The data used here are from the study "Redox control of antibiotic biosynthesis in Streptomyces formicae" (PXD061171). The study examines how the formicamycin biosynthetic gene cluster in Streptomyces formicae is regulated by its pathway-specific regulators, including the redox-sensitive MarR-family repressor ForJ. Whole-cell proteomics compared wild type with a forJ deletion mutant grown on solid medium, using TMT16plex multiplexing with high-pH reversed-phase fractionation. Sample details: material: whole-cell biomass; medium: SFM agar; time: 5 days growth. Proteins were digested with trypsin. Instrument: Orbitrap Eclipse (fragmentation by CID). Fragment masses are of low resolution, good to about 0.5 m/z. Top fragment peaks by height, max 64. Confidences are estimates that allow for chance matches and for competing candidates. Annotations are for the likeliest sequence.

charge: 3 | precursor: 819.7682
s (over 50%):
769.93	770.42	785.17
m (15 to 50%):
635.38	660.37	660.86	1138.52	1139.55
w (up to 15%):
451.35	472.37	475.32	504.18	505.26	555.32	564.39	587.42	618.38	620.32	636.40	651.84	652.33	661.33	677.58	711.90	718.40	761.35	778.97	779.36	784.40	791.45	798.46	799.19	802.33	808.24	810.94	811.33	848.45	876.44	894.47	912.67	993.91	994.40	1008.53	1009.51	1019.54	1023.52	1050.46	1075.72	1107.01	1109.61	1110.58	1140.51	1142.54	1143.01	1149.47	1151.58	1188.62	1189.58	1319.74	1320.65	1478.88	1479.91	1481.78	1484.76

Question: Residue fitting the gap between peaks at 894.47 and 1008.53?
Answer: The separation is 114.06, consistent with asparagine (N) at residue mass 114.04.

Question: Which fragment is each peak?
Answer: 472.37 is y4; 587.42 is y5 +D; 894.47 is y8 +GHL; 1008.53 is y9 +N; 1109.61 is y10 +T; 555.32 is y10^2+; 1319.74 is y12 +PI; 660.86 is y12^2+; 791.45 is y14^2+ +FD; 475.32 is b2 +(+304.21)-AV; 635.38 is b3 +C(+57.02); 876.44 is b6 +PGS; 1023.52 is b7 +F; 1138.52 is b8 +D; 810.94 is b13^2+; 993.91 is b16^2+ +HLD; 848.45 is a6; 802.33 is b13-H2O^2+ or b13-NH3^2+; 636.40 is b3 iso1; 1009.51 is y9 iso1; 1139.55 is b8 iso1; 1320.65 is y12 iso1

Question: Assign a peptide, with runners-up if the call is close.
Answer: (+304.21)-AVC(+57.02)PGSFDPITNGHLDIIAR
Chance of being right: 0.99

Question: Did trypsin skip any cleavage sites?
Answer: Missed sites: 0.

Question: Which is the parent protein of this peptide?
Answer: Phosphopantetheine adenylyltransferase (coaD, A0A291QGW8), residues 14 to 33.

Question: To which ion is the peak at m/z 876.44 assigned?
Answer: Identity of m/z 876.44: b6 - the first 6 residues (AVCPGS), charge 1+.